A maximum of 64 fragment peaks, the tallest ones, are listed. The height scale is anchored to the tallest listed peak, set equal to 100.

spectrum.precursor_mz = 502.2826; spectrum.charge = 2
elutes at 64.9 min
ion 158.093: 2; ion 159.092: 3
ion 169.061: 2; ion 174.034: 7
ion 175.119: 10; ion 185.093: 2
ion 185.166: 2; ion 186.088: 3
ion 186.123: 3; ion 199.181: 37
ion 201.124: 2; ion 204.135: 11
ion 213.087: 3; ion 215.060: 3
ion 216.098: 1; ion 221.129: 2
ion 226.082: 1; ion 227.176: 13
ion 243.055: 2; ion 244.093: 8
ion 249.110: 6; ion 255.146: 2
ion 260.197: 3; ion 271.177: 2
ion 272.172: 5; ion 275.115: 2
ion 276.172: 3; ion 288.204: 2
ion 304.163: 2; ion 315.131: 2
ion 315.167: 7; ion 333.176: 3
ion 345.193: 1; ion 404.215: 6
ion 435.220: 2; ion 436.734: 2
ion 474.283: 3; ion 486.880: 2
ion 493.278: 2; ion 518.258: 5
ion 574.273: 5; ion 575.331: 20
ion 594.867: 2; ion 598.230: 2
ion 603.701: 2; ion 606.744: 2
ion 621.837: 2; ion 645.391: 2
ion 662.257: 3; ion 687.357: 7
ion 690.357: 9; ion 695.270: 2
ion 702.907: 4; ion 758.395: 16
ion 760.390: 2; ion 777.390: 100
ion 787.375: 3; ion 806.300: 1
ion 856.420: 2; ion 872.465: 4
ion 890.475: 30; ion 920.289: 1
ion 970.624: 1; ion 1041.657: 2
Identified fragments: 158.093: y1-NH3 | 159.092: Imm-W | 175.119: y1 | 199.181: a2 | 201.124: internal LS | 227.176: b2 | 271.177: y2-NH3 | 288.204: y2 | 436.734: y7-H2O^2 | 474.283: y3 | 493.278: precursor-H2O^2 | 575.331: y4 | 690.357: y5 | 777.390: y6 | 872.465: y7-H2O | 890.475: y7
Putative peptide: ILSDTWIR, secure
Chemical formula: C46H74N12O13
Calculated monoisotopic mass: 1002.5498 Da
From protein: Putative ABC transporter (CrMRP2, Q50JT7)
Residues: 801-808
Protein's organism: Chlamydomonas reinhardtii

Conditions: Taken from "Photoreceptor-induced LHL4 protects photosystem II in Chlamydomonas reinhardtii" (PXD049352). Sample species: Chlamydomonas reinhardtii. The digest was prepared with trypsin. Acquisition instrument: Orbitrap Exploris 480.